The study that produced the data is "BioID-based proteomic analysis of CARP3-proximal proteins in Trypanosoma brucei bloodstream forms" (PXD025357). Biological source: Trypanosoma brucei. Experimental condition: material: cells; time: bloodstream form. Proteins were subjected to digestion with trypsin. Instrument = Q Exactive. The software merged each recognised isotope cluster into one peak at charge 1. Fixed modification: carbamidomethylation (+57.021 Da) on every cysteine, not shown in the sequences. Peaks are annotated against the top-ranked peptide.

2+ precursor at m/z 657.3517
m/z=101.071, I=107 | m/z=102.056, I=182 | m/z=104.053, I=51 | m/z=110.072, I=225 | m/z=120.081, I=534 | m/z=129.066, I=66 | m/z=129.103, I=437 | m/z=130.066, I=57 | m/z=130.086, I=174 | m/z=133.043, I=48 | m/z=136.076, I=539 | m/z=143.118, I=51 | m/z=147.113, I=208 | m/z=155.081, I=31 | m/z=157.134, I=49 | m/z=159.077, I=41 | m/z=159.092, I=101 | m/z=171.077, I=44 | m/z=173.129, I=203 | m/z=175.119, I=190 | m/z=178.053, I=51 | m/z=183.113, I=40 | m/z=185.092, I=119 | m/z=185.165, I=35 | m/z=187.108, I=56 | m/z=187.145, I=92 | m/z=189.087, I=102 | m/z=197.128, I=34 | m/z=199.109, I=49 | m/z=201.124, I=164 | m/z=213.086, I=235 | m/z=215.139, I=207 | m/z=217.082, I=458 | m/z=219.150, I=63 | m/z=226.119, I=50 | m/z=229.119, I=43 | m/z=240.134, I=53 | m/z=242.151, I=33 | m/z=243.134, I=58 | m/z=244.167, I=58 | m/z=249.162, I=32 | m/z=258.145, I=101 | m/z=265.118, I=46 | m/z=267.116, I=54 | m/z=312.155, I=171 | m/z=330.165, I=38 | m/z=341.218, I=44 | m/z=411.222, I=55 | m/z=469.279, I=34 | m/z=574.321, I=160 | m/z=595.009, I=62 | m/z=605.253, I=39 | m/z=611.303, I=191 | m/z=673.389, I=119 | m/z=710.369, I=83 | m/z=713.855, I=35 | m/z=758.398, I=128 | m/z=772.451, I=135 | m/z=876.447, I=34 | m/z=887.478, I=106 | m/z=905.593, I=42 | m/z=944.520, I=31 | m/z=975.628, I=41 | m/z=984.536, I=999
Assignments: 101.071 immonium Q, 102.056 immonium E, 129.103 y1-H2O, 130.086 y1-NH3, 147.113 y1, 189.087 a2, 217.082 b2, 258.145 y2-NH3, 312.155 b3-H2O, 330.165 b3, 411.222 int(PDVV), 574.321 y5, 611.303 int(PDVVAE), 673.389 y6, 772.451 y7, 887.478 y8, 984.536 y9
Matches:
1. TDIPDVVAEVQK - 99%
Elemental formula: C57H96N14O21; Calculated mass: 1312.6874 Da; Precursor error: +1.1 ppm; Backbone bonds with an ion: 7 of 11; Organism: Trypanosoma brucei; Neutral mass: 1312.689 Da